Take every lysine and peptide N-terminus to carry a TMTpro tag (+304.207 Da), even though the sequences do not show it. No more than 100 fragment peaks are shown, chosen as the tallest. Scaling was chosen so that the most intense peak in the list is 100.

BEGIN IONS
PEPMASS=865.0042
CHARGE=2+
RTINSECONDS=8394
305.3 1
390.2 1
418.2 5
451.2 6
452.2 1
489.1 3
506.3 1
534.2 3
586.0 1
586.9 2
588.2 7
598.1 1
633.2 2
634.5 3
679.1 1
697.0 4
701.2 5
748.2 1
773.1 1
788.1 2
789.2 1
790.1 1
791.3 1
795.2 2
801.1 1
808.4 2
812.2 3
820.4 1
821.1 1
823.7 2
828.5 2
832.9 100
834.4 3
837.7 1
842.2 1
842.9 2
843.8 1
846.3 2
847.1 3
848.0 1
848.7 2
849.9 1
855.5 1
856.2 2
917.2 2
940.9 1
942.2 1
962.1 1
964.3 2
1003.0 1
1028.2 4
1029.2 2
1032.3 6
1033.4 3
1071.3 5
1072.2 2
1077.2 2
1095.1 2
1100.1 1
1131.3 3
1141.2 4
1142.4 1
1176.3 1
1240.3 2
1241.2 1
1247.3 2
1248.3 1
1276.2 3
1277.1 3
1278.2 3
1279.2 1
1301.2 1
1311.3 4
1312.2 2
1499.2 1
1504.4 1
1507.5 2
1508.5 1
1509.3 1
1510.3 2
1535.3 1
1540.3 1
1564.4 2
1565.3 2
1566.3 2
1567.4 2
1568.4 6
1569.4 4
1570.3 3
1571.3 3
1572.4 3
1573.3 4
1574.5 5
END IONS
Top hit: LAVLSEDVM[+15.9949]K - very strong, 99%
Theoretical neutral mass: 1727.9989 Da | Explained intensity: 22% | Bonds covered: 9 of 9
Explained peaks: [(451.2, "y1"), (452.2, "y1 M+1"), (489.1, "b2"), (588.2, "b3"), (697.0, "y3"), (701.2, "b4"), (788.1, "b5"), (789.2, "b5 M+1"), (795.2, "y4-NH3"), (812.2, "y4"), (1028.2, "y6"), (1029.2, "y6 M+1"), (1032.3, "b7"), (1033.4, "b7 M+1"), (1131.3, "b8"), (1141.2, "y7"), (1142.4, "y7 M+1"), (1240.3, "y8"), (1241.2, "y8 M+1"), (1311.3, "y9"), (1312.2, "y9 M+1")]

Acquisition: The sample was prepared from Bacillus phage SPO1. Enzyme: trypsin. The measurements used Orbitrap Eclipse as the mass spectrometer and CID for fragmentation. Low-resolution MS/MS; allow 0.5 m/z on fragment masses.